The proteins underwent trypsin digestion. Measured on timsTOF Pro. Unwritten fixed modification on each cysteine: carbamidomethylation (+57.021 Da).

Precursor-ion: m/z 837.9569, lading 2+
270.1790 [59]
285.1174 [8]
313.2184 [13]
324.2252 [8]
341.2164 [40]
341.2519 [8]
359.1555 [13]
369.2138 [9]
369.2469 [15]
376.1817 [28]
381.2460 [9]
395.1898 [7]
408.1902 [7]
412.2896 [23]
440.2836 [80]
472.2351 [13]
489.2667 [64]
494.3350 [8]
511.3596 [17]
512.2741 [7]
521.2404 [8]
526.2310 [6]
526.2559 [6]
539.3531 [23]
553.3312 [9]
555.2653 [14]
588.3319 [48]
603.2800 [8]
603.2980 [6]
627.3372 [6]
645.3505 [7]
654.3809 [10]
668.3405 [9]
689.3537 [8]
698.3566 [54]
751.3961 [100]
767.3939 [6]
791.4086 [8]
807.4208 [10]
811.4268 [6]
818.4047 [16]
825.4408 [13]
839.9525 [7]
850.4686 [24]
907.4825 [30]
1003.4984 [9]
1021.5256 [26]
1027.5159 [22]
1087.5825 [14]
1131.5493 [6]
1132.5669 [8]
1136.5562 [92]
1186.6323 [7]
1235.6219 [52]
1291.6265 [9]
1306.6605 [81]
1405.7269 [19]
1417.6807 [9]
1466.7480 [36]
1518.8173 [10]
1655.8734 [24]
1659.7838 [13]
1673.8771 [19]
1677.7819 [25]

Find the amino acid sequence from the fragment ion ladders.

Charge 2+ and m/z 837.9569 put the neutral mass of the precursor at 1673.899 Da.

y ladder, starting at 19.018 for water plus a proton, read from the C-terminus:
y ion 376.1817: +357.1639 = an unassigned stretch
y ion 489.2667: +113.0850 = L/I
y ion 588.3319: +99.0652 = V
y ion 751.3961: +163.0642 = Y
y ion 850.4686: +99.0725 = V
y ion 907.4825: +57.0139 = G
y ion 1021.5256: +114.0431 = N
y ion 1136.5562: +115.0306 = D
y ion 1235.6219: +99.0657 = V
y ion 1306.6605: +71.0386 = A
y ion 1405.7269: +99.0664 = V
y ion 1518.8173: +113.0904 = L/I
How far from the last y ion to MH+? 156.09 = a gap, perhaps R, or G + V

Stepping through the b ions from the N-terminus, beginning from a proton (1.007):
b ion 270.1790: +269.1717 = a gap, perhaps L/I + R
b ion 369.2469: +99.0679 = V
b ion 440.2836: +71.0367 = A
b ion 539.3531: +99.0695 = V
b ion 654.3809: +115.0278 = D
b ion 825.4408: +171.0599 = a gap, perhaps G + N
b ion 1087.5825: +262.1417 = a gap, perhaps V + Y
b ion 1186.6323: +99.0498 = V

These steps get as far as (156.09 Da)LVAVDNGVYVL(357.1639 Da), leaving the gaps open. L stands for leucine or isoleucine, which have the same mass.

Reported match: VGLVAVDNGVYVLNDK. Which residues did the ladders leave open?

VG accounts for the 156.09 gap (calc. 156.090).
NDK accounts for the 357.1639 gap (calc. 357.165).
Total: 1673.899 Da calculated, 1673.899 Da from the precursor.

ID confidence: 0.99
Fragment annotation: 270.1790 -> b_3, 341.2164 -> int(GLVA), 341.2519 -> a_4, 359.1555 -> y_3-NH3, 369.2469 -> b_4, 376.1817 -> y_3, 412.2896 -> a_5, 440.2836 -> b_5, 472.2351 -> y_4-NH3, 489.2667 -> y_4, 511.3596 -> a_6, 539.3531 -> b_6, 588.3319 -> y_5, 654.3809 -> b_7, 751.3961 -> y_6, 807.4208 -> b_9-H2O, 825.4408 -> b_9, 850.4686 -> y_7, 907.4825 -> y_8, 1021.5256 -> y_9, 1087.5825 -> b_11, 1136.5562 -> y_10, 1186.6323 -> b_12, 1235.6219 -> y_11, 1306.6605 -> y_12, 1405.7269 -> y_13, 1518.8173 -> y_14